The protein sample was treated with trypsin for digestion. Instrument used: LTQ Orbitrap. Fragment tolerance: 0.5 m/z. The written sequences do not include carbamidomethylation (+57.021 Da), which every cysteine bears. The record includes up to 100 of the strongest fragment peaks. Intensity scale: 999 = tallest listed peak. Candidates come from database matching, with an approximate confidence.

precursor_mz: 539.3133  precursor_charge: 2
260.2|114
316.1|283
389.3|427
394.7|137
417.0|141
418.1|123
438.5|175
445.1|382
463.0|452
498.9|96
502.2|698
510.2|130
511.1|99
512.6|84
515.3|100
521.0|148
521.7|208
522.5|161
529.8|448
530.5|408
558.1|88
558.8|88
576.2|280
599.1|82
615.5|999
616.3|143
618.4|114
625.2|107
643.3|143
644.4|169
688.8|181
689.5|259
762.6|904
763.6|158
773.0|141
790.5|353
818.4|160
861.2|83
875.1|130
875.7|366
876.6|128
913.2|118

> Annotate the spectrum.
260.2: y2+, 316.1: b3+, 389.3: y3+, 438.5: y7++, 463.0: b4+, 502.2: y4+, 576.2: b5+, 615.5: y5+, 616.3: y5+ 13C, 689.5: b6+, 762.6: y6+, 763.6: y6+ 13C, 818.4: b7+, 875.7: y7+, 876.6: y7+ 13C

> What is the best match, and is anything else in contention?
{"SDLFLIELK": 0.99}